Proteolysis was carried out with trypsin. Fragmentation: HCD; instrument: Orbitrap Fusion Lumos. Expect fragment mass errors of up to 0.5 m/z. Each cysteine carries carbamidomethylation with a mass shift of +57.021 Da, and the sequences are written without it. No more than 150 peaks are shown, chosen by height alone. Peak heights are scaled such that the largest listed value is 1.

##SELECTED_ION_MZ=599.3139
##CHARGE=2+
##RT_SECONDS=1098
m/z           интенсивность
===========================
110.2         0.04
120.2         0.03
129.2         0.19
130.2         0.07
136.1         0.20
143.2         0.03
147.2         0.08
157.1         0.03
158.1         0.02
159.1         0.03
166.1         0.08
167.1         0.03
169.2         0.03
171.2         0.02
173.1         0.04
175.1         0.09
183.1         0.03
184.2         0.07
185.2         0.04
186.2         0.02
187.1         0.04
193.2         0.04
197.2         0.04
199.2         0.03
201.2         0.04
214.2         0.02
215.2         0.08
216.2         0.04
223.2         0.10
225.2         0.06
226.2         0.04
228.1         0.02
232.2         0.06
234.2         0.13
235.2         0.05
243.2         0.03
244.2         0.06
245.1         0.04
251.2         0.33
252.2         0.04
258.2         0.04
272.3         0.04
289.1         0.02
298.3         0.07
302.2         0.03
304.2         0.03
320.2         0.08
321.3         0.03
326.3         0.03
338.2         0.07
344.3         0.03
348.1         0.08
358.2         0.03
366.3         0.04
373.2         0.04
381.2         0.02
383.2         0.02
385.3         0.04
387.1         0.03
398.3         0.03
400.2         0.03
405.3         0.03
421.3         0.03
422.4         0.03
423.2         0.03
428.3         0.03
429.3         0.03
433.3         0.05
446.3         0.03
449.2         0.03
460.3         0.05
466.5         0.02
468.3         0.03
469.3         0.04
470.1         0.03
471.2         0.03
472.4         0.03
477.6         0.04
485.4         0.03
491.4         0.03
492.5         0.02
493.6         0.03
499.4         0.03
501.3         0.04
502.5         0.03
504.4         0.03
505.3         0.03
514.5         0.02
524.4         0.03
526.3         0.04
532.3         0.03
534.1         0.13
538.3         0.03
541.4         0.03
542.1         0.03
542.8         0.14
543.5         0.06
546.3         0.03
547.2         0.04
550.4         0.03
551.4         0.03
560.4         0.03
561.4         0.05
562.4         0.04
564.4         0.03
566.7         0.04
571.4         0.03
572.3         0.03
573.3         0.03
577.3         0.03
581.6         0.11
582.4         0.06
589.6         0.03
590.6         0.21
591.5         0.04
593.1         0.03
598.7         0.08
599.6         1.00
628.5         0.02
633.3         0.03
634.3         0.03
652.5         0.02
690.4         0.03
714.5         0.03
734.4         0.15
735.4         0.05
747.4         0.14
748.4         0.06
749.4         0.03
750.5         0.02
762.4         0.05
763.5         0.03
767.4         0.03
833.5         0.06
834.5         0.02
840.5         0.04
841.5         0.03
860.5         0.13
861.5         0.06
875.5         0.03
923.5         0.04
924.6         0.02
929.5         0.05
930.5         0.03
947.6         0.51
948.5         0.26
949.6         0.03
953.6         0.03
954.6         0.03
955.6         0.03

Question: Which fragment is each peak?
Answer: y(1) = 175.1; y(2) = 232.2; y(4) = 460.3; y(5) = 561.4; y(6) = 690.4; y(7) = 747.4; y(8) = 860.5; y(9) = 947.6; y(10)++ = 542.8; b(2) = 251.2; b(3) = 338.2; y(1)-H2O = 157.1; y(2)-H2O = 214.2; y(9)-H2O = 929.5; b(3)-H2O = 320.2; b(4)-H2O = 433.3; a(2) = 223.2; prec-H2O++ = 590.6; y(7) 13C = 748.4; y(8) 13C = 861.5

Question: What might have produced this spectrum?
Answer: LHSIGETVEGR - 0.99